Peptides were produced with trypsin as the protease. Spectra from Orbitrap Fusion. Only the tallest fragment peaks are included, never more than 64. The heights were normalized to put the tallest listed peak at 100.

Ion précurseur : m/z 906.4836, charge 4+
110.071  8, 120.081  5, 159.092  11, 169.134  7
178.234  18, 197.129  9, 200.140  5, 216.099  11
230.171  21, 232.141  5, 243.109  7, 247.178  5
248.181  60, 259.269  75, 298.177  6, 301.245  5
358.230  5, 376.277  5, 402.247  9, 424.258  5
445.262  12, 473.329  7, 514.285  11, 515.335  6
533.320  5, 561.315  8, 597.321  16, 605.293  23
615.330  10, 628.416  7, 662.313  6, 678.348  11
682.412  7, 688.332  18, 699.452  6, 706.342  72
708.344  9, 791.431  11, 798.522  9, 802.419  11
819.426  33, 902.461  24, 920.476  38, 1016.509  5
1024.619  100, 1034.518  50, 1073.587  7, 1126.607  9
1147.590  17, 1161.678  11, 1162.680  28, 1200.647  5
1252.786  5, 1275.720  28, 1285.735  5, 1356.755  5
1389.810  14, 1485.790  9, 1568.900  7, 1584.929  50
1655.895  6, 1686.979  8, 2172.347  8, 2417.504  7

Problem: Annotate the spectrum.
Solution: y2 232.14; y4 402.25; y5 515.34; y6 628.42; y7 699.45; y8 798.52; y10 1024.62; y11 1161.68; y12 1275.72; y15 1584.93; b2 358.23; b3 445.26; b4 605.29; b5 706.34; b6 819.43; b7 920.48; b8 1034.52; b5-H2O 688.33; b7-H2O 902.46; b8-H2O 1016.51; a5 678.35; a6 791.43; internal PV-CO 169.13; internal PV 197.13; internal TN 216.10; internal GGQ 243.11; internal TPV 298.18; internal PVIN 424.26; internal PVINH 561.32; Imm-H 110.07; Imm-F 120.08; Imm-W 159.09; cleaved tag 230.17

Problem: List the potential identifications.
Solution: [TMT6plex]-GASC[Carbamidomethyl]TITNIGSAGGQWFTPVINHPEVAILGIGR
Certainty: firm, 99%

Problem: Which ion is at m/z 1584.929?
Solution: mz=1584.929; ion=y15; description=the last 15 residues (PVINHPEVAILGIGR), charge 1+

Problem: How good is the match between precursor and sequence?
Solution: The deviation from the calculated m/z of 906.4805 is +3.4 ppm.

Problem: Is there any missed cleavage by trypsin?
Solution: There are none.